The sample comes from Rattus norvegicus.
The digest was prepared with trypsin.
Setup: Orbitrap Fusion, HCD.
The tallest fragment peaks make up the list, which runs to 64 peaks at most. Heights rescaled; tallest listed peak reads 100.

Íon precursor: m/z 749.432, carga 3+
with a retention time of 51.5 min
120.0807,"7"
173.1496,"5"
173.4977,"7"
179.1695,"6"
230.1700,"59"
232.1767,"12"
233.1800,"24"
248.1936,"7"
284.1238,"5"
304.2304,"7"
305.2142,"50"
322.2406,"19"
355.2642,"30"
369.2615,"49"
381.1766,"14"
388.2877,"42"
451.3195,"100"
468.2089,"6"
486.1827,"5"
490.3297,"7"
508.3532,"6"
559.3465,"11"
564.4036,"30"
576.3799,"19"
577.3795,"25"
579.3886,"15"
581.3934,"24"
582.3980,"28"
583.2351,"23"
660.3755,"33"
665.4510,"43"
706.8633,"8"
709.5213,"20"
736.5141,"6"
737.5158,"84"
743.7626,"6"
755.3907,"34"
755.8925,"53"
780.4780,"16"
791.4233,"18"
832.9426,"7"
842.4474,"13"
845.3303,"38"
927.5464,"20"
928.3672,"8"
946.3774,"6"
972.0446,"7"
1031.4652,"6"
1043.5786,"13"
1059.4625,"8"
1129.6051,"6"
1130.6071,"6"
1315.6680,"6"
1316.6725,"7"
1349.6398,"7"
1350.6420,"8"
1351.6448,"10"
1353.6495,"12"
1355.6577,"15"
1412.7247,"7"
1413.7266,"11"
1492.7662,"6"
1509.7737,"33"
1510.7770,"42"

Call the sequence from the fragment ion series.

The precursor m/z of 749.432 at charge 3+ translates to a neutral mass of 2245.274 Da.

y ladder from the C-terminus, baseline water + proton = 19.018:
y1 451.3195: +432.3017 = K(+304.21)
y2 564.4036: +113.0841 = L/I
y3 665.4510: +101.0474 = T
y4 780.4780: +115.0270 = D
y5 927.5464: +147.0684 = F
y7 1129.6051: +202.0587 = a gap that may be A + M, or D + S (this step gives no order)
y 1315.6680: +186.0629 = a gap that may be W, or A + D, or E + G (this step gives no order)
y 1412.7247: +97.0567 = P
y 1509.7737: +97.0490 = P
Delta mass, final y ion to intact peptide (MH+): 736.51 = K(+304.21) with the terminal +304.21

What the steps support is (tmtpro)-K(tmtpro)PP[gap 186.0629][gap 202.0587]FDTLK(tmtpro); they leave the rest open. L is written for L/I.

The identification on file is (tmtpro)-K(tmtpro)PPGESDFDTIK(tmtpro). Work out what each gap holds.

Gap 186.0629 -> GE (186.064)
Gap 202.0587 -> SD (202.059)
The peptide's calculated mass is 2245.278 Da.

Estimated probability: 0.99
Ions assigned: 451.3195 [y1]; 737.5158 [b1]; 755.8925 [y11(2+) M+1]; 305.2142 [tag ion]; 369.2615 [b1(2+)]; 665.4510 [y3]; 1510.7770 [y11 M+1]; 755.3907 [y11(2+)]; 1509.7737 [y11]; 660.3755 [b7(2+)]; 564.4036 [y2]; 583.2351 [int(PPGESD)]; 927.5464 [y5]; 709.5213 [a1]; 791.4233 [b9(2+)]; 780.4780 [y4]; 381.1766 [int(PPGE)]; 559.3465 [b5(2+)]; 1413.7266 [y10 M+1]; 706.8633 [y10(2+)]; 832.9426 [b10-18(2+)]; 1316.6725 [y9 M+1]; 1412.7247 [y10]; 120.0807 [F immonium]; 743.7626 [prec-17(3+)]; 1130.6071 [y7 M+1]; 1129.6051 [y7]; 1315.6680 [y9]; 468.2089 [int(PPGES)]; 284.1238 [int(PGE)]; 486.1827 [int(PGESD)]